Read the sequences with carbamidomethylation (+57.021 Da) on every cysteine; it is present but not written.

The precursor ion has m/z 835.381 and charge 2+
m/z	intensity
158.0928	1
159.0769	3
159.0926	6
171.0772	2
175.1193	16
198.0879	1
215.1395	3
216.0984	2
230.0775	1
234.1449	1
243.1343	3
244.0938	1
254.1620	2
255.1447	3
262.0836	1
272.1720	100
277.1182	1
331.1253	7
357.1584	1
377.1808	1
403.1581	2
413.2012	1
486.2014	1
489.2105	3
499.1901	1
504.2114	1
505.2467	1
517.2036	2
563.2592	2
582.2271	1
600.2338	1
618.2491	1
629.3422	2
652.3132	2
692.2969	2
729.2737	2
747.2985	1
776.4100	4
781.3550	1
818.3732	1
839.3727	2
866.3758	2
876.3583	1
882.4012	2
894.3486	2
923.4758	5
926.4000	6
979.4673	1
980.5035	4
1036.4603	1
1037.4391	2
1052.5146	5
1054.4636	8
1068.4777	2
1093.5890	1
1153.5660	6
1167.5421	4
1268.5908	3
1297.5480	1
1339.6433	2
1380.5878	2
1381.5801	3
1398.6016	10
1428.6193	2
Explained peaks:
* 175.1193 = y1
* 272.1720 = y2
* 629.3422 = y5
* 776.4100 = y6
* 923.4758 = y7
* 1052.5146 = y8
* 1153.5660 = y9
* 1339.6433 = y10
* 159.0769 = b2
* 216.0984 = b3
* 331.1253 = b4
* 517.2036 = b5
* 618.2491 = b6
* 747.2985 = b7
* 1398.6016 = b12
* 158.0928 = y1-NH3
* 254.1620 = y2-H2O
* 255.1447 = y2-NH3
* 198.0879 = b3-H2O
* 499.1901 = b5-H2O
* 876.3583 = b8-H2O
* 1380.5878 = b12-H2O
* 1381.5801 = b12-NH3
* 489.2105 = a5
* 230.0775 = internal GGD
* 277.1182 = internal EF
* 159.0926 = imm(W)
Best candidate: TGGDWTEFFNKDPR
P(correct): 99%
Calculated monoisotopic mass: 1668.7532 Da | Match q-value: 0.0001 | Measured neutral mass: 1668.747 Da | Order taken from the database: T1-G2, N10-D12

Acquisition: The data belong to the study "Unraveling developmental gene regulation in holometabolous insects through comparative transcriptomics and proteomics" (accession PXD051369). Source organism: Bombyx mori. Recorded for this sample: material: whole animal; time: egg, freshly laid (white); stage: egg. For digestion, trypsin was used. The peptide ions were fragmented by HCD; the mass spectrometer was Orbitrap Exploris 480.